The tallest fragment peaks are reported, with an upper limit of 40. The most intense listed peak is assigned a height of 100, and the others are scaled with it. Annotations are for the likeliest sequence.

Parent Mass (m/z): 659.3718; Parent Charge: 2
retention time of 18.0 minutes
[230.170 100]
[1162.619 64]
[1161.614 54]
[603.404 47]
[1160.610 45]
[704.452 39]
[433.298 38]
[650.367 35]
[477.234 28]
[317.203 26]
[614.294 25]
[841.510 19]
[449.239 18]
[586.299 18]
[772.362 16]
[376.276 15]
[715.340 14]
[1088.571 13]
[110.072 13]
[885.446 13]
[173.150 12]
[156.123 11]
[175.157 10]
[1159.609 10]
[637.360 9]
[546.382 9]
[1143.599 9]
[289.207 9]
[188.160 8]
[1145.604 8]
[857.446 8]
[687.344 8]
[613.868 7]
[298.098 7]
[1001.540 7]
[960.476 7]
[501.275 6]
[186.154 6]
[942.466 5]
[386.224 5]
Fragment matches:
| m/z | ion |
|---|---|
| 110.072 | immonium H |
| 230.170 | whole tag |
| 289.207 | a1 |
| 298.098 | int C(+57.02)H |
| 317.203 | b1 |
| 376.276 | y1 |
| 433.298 | y2 |
| 449.239 | a2 |
| 477.234 | b2 |
| 501.275 | y7^2 |
| 546.382 | y3 |
| 586.299 | a3 |
| 603.404 | y4 |
| 614.294 | b3 |
| 650.367 | parent-H2O^2 |
| 687.344 | a4 |
| 704.452 | y5 |
| 715.340 | b4 |
| 772.362 | b5 |
| 841.510 | y6 |
| 857.446 | a6 |
| 885.446 | b6 |
| 942.466 | b7 |
| 1001.540 | y7 |
Rank 1: (+229.16)-SC(+57.02)HTGLGK(+229.16) (very high, 99%)
PTMs: a TMT 6/10/11-plex tag on the N-terminus, carbamidomethylation on C2 and a TMT 6/10/11-plex tag on K8
Calculated mass: 1316.7277 Da
Mass error: +1.1 ppm
Matched intensity: 65%
Bond coverage: 7 of 7
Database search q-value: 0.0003
Measured neutral mass: 1316.729 Da
Order not shown by the fragments: none

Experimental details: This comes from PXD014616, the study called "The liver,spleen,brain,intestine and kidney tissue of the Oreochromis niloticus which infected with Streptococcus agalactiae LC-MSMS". Sample: Oreochromis niloticus niloticus. Protease: trypsin. Fragmentation by HCD; spectra measured on Q Exactive.